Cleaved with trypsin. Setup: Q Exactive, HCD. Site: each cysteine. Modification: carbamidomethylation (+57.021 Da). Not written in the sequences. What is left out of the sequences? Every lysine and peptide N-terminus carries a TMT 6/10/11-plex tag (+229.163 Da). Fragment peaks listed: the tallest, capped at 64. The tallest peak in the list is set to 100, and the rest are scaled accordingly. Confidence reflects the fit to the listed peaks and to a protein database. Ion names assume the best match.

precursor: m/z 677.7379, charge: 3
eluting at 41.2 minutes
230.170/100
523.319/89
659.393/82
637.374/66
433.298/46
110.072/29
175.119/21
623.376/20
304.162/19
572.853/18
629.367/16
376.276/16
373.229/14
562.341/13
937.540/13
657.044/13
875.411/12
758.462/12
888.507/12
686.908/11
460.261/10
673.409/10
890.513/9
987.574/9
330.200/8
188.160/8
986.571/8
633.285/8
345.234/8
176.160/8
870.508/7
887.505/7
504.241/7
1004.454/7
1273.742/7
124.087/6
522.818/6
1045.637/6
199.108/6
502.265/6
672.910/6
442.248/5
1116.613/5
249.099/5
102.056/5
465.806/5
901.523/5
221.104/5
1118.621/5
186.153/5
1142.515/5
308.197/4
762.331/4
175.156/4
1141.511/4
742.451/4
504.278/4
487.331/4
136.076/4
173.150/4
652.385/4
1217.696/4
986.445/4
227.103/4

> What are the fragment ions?
102.056	immonium E
199.108	internal PE-CO
227.103	internal PE
230.170	intact tag
330.200	y4^2
345.234	a1
373.229	b1
376.276	y1
433.298	y2
442.248	b2-H2O
460.261	b2
465.806	b4^2
523.319	b5^2
562.341	y3
572.853	b6^2
637.374	b7^2
659.393	y4
673.409	internal SLKD
686.908	b8^2
758.462	y5
887.505	y6
986.571	y7
987.574	y7 M+1
1045.637	b5
1273.742	b7

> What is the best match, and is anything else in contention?
E[Methyl]SLKDVEVPEGK
Estimated confidence: fairly confident

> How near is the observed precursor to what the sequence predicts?
Compared with the calculated m/z (677.7362), the error amounts to +2.5 ppm.

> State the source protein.
Obscurin (Obscn, A2AAJ9), residues 3621 to 3632.

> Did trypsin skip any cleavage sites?
1, C-terminal to K4.